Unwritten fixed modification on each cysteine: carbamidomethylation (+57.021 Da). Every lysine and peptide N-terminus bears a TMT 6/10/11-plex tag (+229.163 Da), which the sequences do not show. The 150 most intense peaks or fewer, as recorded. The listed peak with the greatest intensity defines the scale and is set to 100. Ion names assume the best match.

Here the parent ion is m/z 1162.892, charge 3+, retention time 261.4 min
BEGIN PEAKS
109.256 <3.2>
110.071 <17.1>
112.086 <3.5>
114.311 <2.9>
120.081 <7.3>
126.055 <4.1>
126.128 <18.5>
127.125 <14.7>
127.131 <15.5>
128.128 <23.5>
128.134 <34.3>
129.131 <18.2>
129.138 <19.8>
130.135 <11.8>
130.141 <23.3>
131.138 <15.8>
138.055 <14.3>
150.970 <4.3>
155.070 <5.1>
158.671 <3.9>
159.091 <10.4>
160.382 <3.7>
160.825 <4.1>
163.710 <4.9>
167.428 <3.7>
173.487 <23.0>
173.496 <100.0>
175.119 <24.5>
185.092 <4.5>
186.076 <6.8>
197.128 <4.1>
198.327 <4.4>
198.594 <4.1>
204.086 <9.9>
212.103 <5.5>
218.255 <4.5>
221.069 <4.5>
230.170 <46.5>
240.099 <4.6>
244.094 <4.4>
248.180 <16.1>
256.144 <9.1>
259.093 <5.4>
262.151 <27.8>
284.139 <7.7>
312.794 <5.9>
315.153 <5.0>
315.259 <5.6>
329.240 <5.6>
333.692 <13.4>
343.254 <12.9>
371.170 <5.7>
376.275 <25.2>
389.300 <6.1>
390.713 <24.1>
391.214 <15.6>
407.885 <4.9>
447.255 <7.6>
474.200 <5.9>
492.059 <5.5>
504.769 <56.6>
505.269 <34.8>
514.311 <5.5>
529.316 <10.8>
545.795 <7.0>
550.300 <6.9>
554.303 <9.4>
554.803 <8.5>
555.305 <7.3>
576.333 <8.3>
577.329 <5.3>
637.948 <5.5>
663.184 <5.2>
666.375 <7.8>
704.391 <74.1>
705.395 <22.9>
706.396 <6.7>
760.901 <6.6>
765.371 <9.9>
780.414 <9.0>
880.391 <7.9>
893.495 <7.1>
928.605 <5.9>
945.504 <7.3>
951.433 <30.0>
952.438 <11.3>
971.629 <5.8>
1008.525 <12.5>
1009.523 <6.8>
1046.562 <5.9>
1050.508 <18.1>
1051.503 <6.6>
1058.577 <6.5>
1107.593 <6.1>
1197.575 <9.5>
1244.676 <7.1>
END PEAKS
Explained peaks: 175.12 is y1 +R | 765.37 is y7 | 880.39 is y8 +D | 951.43 is y9 +A | 1050.51 is y10 +V | 1197.58 is y11 +F | 576.33 is b4 | 704.39 is b5 +Q | 945.50 is b8 +PSG | 1058.58 is b9 +L | 1244.68 is b11 +SV | 371.17 is internal-PWS | 112.09 is Imm-R-17 | 120.08 is Imm-F | 159.09 is Imm-W | 230.17 is intact tag | 126.13 is tag reporter | 127.13 is tag reporter | 127.13 is tag reporter | 128.13 is tag reporter | 128.13 is tag reporter | 129.13 is tag reporter | 129.14 is tag reporter | 130.14 is tag reporter | 130.14 is tag reporter | 131.14 is tag reporter | 705.40 is b5 isotope | 706.40 is b5 2nd isotope | 952.44 is y9 isotope | 1051.50 is y10 isotope
Suggested sequence: AGFAQPSGLSVASEDPWSCLFVADSESSTVR [probable, 90%]
Modifications: only the fixed ones; Chemical formula: C149[13C]4H233N38[15N]O52S; Cleavages seen: 11 of 30; Observed mass: 3485.654 Da; Residues the ladder does not order: A1-A4, P6-G8, S10-V11, A12-L20, S25-V30

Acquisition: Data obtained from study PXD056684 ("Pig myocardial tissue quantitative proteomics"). Organism(s): Sus scrofa domesticus. The sample: strain: Large White; material: myocardial tissue. The peptides come from proteins digested with trypsin. Acquired on Orbitrap Fusion with HCD.